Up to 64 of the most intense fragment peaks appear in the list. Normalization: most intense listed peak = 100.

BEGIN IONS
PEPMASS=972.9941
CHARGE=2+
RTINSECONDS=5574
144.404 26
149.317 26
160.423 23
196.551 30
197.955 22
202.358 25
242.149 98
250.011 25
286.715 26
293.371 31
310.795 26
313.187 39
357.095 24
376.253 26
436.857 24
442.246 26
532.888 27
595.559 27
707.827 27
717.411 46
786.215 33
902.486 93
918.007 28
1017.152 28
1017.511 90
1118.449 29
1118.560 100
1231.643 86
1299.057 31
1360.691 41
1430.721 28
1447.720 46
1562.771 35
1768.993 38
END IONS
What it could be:
- IQAANSELTDGQVQAMLR | 99%
Modifications: none
Theoretical neutral mass: 1943.9735 Da
Error: +0.1 ppm
Bond coverage: 9 of 17
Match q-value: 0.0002
Neutral mass: 1943.974 Da
Ions assigned: 1118.56 [y10], 242.15 [b2], 902.49 [y8], 1017.51 [y9], 1231.64 [y11], 717.41 [y6], 1447.72 [y13], 1360.69 [y12], 313.19 [b3]

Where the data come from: The analysed material came from Sparus aurata. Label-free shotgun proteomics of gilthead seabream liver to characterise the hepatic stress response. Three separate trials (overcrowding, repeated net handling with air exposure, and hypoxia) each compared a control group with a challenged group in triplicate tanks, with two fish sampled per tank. Protease for the digest: trypsin. The instrument was Q Exactive.